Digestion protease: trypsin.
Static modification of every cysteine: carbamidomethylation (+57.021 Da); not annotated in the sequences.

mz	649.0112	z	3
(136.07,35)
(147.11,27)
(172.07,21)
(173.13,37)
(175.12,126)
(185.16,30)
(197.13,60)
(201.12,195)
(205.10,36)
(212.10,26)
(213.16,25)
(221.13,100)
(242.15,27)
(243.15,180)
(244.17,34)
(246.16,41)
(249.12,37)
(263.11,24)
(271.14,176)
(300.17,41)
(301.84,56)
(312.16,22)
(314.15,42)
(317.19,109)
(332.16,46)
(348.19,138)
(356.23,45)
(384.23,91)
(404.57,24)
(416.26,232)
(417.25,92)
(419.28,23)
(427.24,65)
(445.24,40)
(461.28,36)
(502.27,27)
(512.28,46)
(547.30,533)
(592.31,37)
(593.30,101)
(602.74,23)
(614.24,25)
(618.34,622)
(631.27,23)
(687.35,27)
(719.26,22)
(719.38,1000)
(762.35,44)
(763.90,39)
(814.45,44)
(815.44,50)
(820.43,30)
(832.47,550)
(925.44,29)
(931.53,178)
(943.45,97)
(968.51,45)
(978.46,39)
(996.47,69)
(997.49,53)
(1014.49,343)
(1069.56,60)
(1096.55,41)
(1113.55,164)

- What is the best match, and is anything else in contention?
  GGGVIQGSASEAVLTAMVAAR
Posterior probability: 99%

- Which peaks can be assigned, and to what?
  y7 at 719.38, y6 at 618.34, y8 at 832.47, y5 at 547.30, b12 at 1014.49, y4 at 416.26, a4 at 243.15, y9 at 931.53, b4 at 271.14, b13 at 1113.55, y1 at 175.12, y3 at 317.19, b11 at 943.45, b5 at 384.23, b12-H2O at 996.47, y8-NH3 at 815.44, b6 at 512.28, a5 at 356.23, y3-NH3 at 300.17, y2 at 246.16, VI-CO internal at 185.16, b11-H2O at 925.44, IQ internal at 242.15, VI internal at 213.16, b3 at 172.07

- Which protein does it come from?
  Aromatic-L-amino-acid decarboxylase (SMACR_00940, A0A8S8ZWU6), residues 140 to 160.

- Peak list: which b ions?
  b3, b4, b5, b6, b11, b12 and b13.

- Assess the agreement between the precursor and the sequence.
  The mass error is +1.0 ppm, as the calculated m/z is 649.0106.

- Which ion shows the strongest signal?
  m/z 719.38, ion y7, the last 7 residues (TAMVAAR), charge 1+.